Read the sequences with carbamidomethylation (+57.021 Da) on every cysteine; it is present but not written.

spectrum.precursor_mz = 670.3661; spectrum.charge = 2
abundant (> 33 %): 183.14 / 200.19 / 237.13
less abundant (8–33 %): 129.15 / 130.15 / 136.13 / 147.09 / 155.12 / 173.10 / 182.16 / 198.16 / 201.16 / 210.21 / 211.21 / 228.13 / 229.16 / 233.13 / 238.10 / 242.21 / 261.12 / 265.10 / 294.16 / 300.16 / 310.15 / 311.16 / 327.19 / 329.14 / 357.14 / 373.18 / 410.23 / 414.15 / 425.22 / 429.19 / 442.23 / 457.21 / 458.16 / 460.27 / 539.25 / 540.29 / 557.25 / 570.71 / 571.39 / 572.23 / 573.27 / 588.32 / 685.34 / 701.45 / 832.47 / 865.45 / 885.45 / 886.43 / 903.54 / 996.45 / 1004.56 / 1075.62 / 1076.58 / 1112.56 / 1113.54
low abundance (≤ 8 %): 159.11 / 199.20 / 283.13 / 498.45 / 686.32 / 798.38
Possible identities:
1) TYATAMLQSLLK [99%]
Mods: none
Monoisotopic mass: 1338.7217 Da
Precursor mass error: -3.0 ppm
Explained intensity: 33%
Bonds covered: 9 of 11
Protein's organism: Homo sapiens
Measured neutral mass: 1338.718 Da
Cleavage: one end was not made by the enzyme
Residues whose order the peaks leave open: T1-Y2
Fragment matches: 129.15 = y1-H2O+; 136.13 = immonium Y; 147.09 = y1+; 237.13 = a2+; 242.21 = y2-H2O+; 265.10 = b2+; 373.18 = y3+; 442.23 = y4-H2O+; 460.27 = y4+; 571.39 = y5-NH3+; 588.32 = y5+; 701.45 = y6+; 832.47 = y7+; 903.54 = y8+; 1004.56 = y9+; 1075.62 = y10+; 1076.58 = y10+ 13C

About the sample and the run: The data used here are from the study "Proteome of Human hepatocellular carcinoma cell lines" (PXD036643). Sample organism: Homo sapiens. Conditions of this sample: run type: fraction series; strain: HCCLM3; material: cultured cells; health: hepatocellular carcinoma; medium: DMEM with 10% fetal bovine serum; extract: whole-cell lysate tryptic peptides, high-pH reversed-phase fractionated; fraction: 1. Proteins were subjected to digestion with trypsin. Fragmentation: HCD; instrument: Q Exactive HF. The fragment scans are low resolution (about ±0.5 m/z).